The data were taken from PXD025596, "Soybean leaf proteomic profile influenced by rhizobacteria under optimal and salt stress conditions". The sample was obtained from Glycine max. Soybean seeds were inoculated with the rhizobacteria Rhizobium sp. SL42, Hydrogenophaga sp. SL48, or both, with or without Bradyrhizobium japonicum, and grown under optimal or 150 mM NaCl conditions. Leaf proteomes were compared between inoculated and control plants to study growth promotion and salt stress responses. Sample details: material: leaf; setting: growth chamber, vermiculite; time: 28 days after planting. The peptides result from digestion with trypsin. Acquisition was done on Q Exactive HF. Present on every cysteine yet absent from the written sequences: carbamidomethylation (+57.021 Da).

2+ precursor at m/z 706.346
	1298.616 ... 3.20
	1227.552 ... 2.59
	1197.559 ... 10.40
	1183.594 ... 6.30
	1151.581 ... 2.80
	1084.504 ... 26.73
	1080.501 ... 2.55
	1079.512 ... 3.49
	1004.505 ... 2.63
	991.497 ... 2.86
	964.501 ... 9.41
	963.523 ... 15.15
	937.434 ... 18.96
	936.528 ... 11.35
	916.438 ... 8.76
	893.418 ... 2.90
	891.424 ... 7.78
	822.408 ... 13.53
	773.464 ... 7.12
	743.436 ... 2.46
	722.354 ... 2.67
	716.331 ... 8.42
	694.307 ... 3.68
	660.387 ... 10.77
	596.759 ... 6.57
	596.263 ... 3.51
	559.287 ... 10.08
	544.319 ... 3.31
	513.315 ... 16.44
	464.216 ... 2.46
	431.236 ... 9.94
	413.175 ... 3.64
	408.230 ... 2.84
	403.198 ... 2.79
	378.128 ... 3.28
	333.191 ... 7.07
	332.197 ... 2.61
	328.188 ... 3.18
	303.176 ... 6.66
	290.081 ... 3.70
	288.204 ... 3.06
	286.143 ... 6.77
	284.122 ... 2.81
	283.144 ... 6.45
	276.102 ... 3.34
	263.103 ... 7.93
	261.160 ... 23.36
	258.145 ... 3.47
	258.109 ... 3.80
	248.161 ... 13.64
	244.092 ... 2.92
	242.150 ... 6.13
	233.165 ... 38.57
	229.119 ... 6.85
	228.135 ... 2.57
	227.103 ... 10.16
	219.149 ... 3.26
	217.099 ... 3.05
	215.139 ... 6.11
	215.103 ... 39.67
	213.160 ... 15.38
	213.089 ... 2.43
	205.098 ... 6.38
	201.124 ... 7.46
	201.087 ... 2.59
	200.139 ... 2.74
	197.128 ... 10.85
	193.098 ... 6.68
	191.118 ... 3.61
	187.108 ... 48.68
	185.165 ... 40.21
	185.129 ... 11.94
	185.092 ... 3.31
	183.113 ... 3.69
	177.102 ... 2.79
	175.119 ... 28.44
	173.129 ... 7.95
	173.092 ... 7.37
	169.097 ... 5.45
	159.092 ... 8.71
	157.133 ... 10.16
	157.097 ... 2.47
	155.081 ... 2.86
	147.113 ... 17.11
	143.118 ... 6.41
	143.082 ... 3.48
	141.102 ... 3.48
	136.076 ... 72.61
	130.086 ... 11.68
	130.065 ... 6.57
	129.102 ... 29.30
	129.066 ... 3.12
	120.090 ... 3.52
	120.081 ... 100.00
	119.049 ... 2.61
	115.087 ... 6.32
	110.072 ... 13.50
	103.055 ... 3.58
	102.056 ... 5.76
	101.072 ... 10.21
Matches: {"DVIFDDYLQQR": "99%"}
Modified residues: none
Chemical formula: C63H94N16O21
Calculated mass: 1410.6779 Da
Share of listed intensity explained: 38%
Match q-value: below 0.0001
Taxon: Glycine max
Stretches of unproven order: D1-V2, D6-Y7
Peaks accounted for:
101.072	imm(Q)
120.081	imm(F)
136.076	imm(Y)
175.119	y1
187.108	a2
215.103	b2
303.176	y2
328.188	b3
378.128	int(FDD)
403.198	y6-NH3(2+)
431.236	y3
544.319	y4
822.408	y6
937.434	y7
1084.504	y8